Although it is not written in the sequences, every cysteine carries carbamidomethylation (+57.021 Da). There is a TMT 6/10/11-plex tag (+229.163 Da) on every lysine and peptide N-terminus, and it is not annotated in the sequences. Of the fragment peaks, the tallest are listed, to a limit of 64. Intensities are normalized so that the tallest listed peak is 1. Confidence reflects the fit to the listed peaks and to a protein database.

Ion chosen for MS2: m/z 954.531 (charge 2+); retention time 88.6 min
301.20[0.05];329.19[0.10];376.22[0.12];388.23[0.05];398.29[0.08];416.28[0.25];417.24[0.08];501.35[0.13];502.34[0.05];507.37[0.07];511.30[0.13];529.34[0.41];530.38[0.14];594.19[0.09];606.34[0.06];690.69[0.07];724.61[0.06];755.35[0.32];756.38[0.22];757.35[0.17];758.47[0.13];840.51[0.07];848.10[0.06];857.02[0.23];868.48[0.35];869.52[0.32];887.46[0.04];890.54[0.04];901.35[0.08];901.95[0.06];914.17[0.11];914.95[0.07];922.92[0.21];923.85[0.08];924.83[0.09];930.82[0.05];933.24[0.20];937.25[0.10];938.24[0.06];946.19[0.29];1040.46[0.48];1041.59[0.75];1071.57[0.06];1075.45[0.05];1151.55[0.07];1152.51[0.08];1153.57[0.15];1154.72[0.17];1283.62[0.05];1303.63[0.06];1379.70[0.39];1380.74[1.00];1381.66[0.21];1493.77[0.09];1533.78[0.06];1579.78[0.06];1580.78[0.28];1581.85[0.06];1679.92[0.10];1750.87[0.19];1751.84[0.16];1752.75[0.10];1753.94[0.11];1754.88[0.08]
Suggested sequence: VSLPELPGEYSMK [firm]
Monoisotopic mass: 1907.0480 Da | Share of listed intensity explained: 37% | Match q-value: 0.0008 | Source protein: Alpha-2-macroglobulin (A2M, P01023) | Position in protein: 1303-1315 | Protein's organism: Homo sapiens | Neutral mass: 1907.047 Da | Specificity: one end was not made by the enzyme
Ion assignments: 376.22 -> y1 | 507.37 -> y2 | 594.19 -> y3 | 757.35 -> y4 | 1040.46 -> y7 | 1153.57 -> y8 | 1379.70 -> y10 | 1579.78 -> y12 | 329.19 -> b1 | 416.28 -> b2 | 529.34 -> b3 | 755.35 -> b5 | 868.48 -> b6 | 1151.55 -> b9 | 398.29 -> b2-H2O | 511.30 -> b3-H2O | 301.20 -> a1 | 388.23 -> a2 | 501.35 -> a3 | 840.51 -> a6 | 417.24 -> b2 13C | 530.38 -> b3 13C

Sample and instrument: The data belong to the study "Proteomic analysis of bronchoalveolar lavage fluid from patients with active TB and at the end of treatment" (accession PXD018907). organism=Homo sapiens. The sample: material: bronchoalveolar lavage fluid supernatant; mixed groups: active TB pretreatment and end of treatment in one TMT set; extract: albumin and IgG depleted, C18 StageTip fractionated peptides; fraction: fraction 6. The digesting enzyme was trypsin. Setup: Orbitrap Fusion Lumos, CID. Low-resolution MS/MS; allow 0.5 m/z on fragment masses.